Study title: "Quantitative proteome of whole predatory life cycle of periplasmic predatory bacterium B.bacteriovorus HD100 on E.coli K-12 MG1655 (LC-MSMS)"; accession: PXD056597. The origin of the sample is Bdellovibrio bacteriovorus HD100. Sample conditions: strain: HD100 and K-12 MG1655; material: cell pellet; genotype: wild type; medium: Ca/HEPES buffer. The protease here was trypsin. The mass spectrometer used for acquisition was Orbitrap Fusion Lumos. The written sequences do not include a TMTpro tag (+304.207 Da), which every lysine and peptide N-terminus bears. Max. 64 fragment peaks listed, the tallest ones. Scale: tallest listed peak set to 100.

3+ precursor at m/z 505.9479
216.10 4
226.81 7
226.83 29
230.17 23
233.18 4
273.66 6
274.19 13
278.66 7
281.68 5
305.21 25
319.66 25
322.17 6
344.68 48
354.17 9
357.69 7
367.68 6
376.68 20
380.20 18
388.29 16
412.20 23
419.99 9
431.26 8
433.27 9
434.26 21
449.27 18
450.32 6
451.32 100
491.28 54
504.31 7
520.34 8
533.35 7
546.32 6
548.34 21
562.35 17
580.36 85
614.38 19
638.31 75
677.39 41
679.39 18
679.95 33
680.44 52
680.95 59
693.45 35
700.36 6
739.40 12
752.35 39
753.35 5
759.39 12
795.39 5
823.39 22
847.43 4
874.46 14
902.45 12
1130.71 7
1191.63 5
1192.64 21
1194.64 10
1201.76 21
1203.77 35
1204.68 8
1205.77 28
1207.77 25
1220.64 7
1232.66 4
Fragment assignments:
y1	451.32
y2	580.36
b3	638.31
b2	491.28
b4	752.35
y3	693.45
whole tag	305.21
b5	823.39
b1	434.26
y2-H2O	562.35
b5-CH4SO	759.39
y5-NH3^2	431.26
y2-H2O^2	281.68
Interpretation: EGM(ox)NAIEK 0.99
Modifications: oxidation on M3
Mass error: -2.7 ppm
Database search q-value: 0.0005
Source protein: DNA-directed RNA polymerase subunit beta' (rpoC, Q6MJ10)
Position in protein: 683-690
Organism: Bdellovibrio bacteriovorus